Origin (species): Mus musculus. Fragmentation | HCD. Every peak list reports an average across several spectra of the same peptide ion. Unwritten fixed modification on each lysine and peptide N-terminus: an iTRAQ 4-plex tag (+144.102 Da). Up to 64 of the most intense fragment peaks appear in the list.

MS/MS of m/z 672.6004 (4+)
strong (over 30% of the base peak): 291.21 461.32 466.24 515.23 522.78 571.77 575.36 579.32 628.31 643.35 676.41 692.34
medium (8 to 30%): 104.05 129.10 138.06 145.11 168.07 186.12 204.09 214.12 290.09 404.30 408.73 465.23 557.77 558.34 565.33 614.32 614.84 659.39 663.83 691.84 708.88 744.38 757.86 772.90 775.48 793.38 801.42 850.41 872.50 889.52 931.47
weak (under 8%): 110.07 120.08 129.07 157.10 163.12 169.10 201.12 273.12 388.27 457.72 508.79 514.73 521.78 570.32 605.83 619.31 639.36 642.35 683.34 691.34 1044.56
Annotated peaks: 104.05 -> immonium M, 129.07 -> int. AG, 129.10 -> int. GV-CO, 145.11 -> cleaved tag, 157.10 -> int. GV, 186.12 -> int. VN-CO, 201.12 -> int. VT, 214.12 -> int. VN, 273.12 -> int. TNG, 291.21 -> y1, 404.30 -> y2, 408.73 -> b5-H3PO4++, 457.72 -> b5++, 461.32 -> y3, 466.24 -> b6-H3PO4++, 515.23 -> b6++, 522.78 -> b7-H3PO4++, 558.34 -> y4-NH3, 571.77 -> b7++, 575.36 -> y4, 579.32 -> b8-H3PO4++, 614.84 -> b9-H3PO4++, 619.31 -> b8-H2O++, 628.31 -> b8++, 643.35 -> b10-H3PO4++, 659.39 -> y5-NH3, 663.83 -> b9++, 676.41 -> y5, 683.34 -> b10-H2O++, 692.34 -> b10++, 757.86 -> b11++, 772.90 -> b13-H3PO4++, 775.48 -> y6, 793.38 -> b12++, 801.42 -> b14-H3PO4++, 850.41 -> b14++, 872.50 -> y7-NH3, 889.52 -> y7, 931.47 -> b6-H3PO4, 1044.56 -> b7-H3PO4
Peptide: T[Phospho]KSNDDLLAGMAGGVNVTNGIK (uncertain, 50%); TKS[Phospho]NDDLLAGMAGGVNVTNGIK (uncertain, 45%)